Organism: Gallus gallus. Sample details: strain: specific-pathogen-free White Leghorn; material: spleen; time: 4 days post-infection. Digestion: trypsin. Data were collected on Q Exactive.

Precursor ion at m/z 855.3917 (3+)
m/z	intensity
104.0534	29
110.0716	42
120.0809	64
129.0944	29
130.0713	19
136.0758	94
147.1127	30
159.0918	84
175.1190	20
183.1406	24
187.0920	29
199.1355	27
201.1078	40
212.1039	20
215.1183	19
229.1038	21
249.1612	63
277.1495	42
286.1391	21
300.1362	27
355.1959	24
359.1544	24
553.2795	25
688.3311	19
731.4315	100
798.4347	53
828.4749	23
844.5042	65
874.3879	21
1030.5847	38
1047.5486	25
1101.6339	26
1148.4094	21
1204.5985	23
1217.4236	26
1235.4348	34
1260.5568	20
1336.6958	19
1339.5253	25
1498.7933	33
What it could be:
* WDNHYEDGMSPMAWIGSVDILK	strong
PTMs: none; Theoretical neutral mass: 2563.1512 Da; Error: +0.8 ppm; Explained intensity: 46%; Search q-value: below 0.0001; Neutral mass: 2563.153 Da; Residues the ladder does not order: W1-M9, P11-M12, G16-L21
Fragment ions: 731.4315 (y7), 136.0758 (imm. Y), 159.0918 (imm. W), 844.5042 (y8), 110.0716 (imm. H), 1030.5847 (y9), 1235.4348 (b10), 147.1127 (y1), 104.0534 (imm. M), 300.1362 (internal-PMA), 1101.6339 (y10), 1217.4236 (b10-H2O), 359.1544 (internal-GSVD), 1148.4094 (b9)